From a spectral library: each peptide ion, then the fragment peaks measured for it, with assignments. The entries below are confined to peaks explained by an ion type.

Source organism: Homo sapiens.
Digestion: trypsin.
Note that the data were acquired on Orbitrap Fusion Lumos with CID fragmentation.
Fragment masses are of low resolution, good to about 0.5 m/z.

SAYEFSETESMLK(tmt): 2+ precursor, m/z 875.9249
m/z = 707.5 | intensity = 100 | id = y4
m/z = 489.3 | intensity = 98 | id = y2
m/z = 376.3 | intensity = 90 | id = y1
m/z = 1153.7 | intensity = 75 | id = y8
m/z = 937.6 | intensity = 69 | id = y6
m/z = 1375.6 | intensity = 62 | id = b12
m/z = 620.4 | intensity = 49 | id = y3
m/z = 836.5 | intensity = 44 | id = y5
m/z = 867.0 | intensity = 41 | id = parent-H2O++
m/z = 1044.6 | intensity = 29 | id = b9
m/z = 1262.7 | intensity = 28 | id = b11
m/z = 1300.6 | intensity = 27 | id = y9
m/z = 1026.4 | intensity = 26 | id = b9-H2O
m/z = 1357.5 | intensity = 26 | id = b12-H2O
m/z = 1066.6 | intensity = 25 | id = y7
m/z = 796.3 | intensity = 23 | id = b7-H2O
m/z = 1131.4 | intensity = 18 | id = b10
m/z = 1113.4 | intensity = 16 | id = b10-H2O
m/z = 814.3 | intensity = 15 | id = b7
m/z = 832.4 | intensity = 14 | id = y12++
m/z = 598.2 | intensity = 13 | id = b5
m/z = 915.3 | intensity = 12 | id = b8
m/z = 1301.7 | intensity = 11 | id = y9 13C
m/z = 685.3 | intensity = 10 | id = b6
m/z = 490.1 | intensity = 10 | id = y2 13C
m/z = 580.2 | intensity = 9 | id = b5-H2O
m/z = 1358.4 | intensity = 9 | id = b12-H2O 13C
m/z = 451.1 | intensity = 8 | id = b4
m/z = 433.2 | intensity = 8 | id = b4-H2O
m/z = 715.4 | intensity = 7 | id = y10++
m/z = 818.6 | intensity = 6 | id = y5-H2O
m/z = 651.0 | intensity = 6 | id = y9++
Chance of being right: 0.99

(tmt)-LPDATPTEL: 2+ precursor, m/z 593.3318
m/z = 727.5 | intensity = 100 | id = b5
m/z = 459.3 | intensity = 61 | id = y4
m/z = 584.4 | intensity = 49 | id = parent-H2O++
m/z = 560.4 | intensity = 8 | id = y5
m/z = 460.2 | intensity = 8 | id = y4 13C
m/z = 925.7 | intensity = 7 | id = b7
m/z = 626.3 | intensity = 6 | id = b4
m/z = 1054.6 | intensity = 5 | id = b8
m/z = 555.2 | intensity = 4 | id = b3
m/z = 343.3 | intensity = 3 | id = b1
m/z = 441.2 | intensity = 3 | id = y4-H2O
m/z = 843.3 | intensity = 3 | id = y8
Chance of being right: 0.99

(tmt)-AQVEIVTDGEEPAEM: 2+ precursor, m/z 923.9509
m/z = 1400.8 | intensity = 100 | id = b11
m/z = 447.2 | intensity = 96 | id = y4
m/z = 869.5 | intensity = 75 | id = b6
m/z = 770.4 | intensity = 48 | id = b5
m/z = 1271.8 | intensity = 43 | id = b10
m/z = 978.5 | intensity = 40 | id = y9
m/z = 448.2 | intensity = 39 | id = y4 13C
m/z = 1085.5 | intensity = 31 | id = b8
m/z = 771.4 | intensity = 25 | id = b5 13C
m/z = 576.3 | intensity = 24 | id = y5
m/z = 970.5 | intensity = 23 | id = b7
m/z = 877.4 | intensity = 23 | id = y8
m/z = 1077.4 | intensity = 22 | id = y10
m/z = 1383.7 | intensity = 15 | id = b11-NH3
Chance of being right: 0.99